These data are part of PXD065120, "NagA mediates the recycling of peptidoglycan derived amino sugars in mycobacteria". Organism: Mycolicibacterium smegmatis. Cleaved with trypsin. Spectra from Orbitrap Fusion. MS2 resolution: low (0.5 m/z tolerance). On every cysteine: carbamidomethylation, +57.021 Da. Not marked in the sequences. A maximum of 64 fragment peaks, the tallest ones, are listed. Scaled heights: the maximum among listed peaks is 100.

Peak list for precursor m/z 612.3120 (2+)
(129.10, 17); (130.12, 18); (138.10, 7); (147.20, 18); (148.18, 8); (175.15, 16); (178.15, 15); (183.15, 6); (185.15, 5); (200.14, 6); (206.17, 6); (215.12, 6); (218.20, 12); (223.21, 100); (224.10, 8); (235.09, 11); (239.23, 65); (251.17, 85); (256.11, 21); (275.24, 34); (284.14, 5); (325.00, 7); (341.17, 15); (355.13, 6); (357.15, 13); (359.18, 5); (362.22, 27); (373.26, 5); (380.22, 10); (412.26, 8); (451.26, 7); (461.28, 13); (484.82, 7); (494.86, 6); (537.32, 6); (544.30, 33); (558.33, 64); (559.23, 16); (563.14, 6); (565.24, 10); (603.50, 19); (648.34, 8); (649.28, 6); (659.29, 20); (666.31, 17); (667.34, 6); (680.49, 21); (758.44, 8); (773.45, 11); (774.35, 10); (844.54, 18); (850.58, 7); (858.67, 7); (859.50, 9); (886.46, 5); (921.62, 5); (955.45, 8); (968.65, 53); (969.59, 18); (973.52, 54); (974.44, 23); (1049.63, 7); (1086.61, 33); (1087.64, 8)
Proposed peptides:
1. HLEANTPWGAK (confidence 99%)
Mods: none; Molecular formula: C55H82N16O16; Precursor error: -0.0 ppm; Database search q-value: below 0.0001; Measured neutral mass: 1222.609 Da; Order not fixed by the main ion series: none
Peaks accounted for:
(129.10, 17) (y1-H2O+); (130.12, 18) (y1-NH3+); (138.10, 7) (?); (147.20, 18) (y1+); (148.18, 8) (?); (175.15, 16) (?); (178.15, 15) (?); (183.15, 6) (?); (185.15, 5) (?); (200.14, 6) (y2-H2O+); (206.17, 6) (?); (215.12, 6) (?); (218.20, 12) (y2+); (223.21, 100) (a2+); (224.10, 8) (?); (235.09, 11) (?); (239.23, 65) (?); (251.17, 85) (b2+); (256.11, 21) (?); (275.24, 34) (y3+); (284.14, 5) (?); (325.00, 7) (?); (341.17, 15) (?); (355.13, 6) (?); (357.15, 13) (?); (359.18, 5) (?); (362.22, 27) (b3-H2O+); (373.26, 5) (?); (380.22, 10) (b3+); (412.26, 8) (?); (451.26, 7) (b4+); (461.28, 13) (y4+); (484.82, 7) (?); (494.86, 6) (?); (537.32, 6) (a5+); (544.30, 33) (?); (558.33, 64) (y5+); (559.23, 16) (y5+ 13C); (563.14, 6) (?); (565.24, 10) (b5+); (603.50, 19) (precursor-H2O++); (648.34, 8) (b6-H2O+); (649.28, 6) (?); (659.29, 20) (y6+); (666.31, 17) (b6+); (667.34, 6) (b6+ 13C); (680.49, 21) (?); (758.44, 8) (?); (773.45, 11) (y7+); (774.35, 10) (?); (844.54, 18) (y8+); (850.58, 7) (?); (858.67, 7) (?); (859.50, 9) (?); (886.46, 5) (?); (921.62, 5) (?); (955.45, 8) (y9-H2O+); (968.65, 53) (?); (969.59, 18) (?); (973.52, 54) (y9+); (974.44, 23) (y9+ 13C); (1049.63, 7) (a10+); (1086.61, 33) (y10+); (1087.64, 8) (y10+ 13C)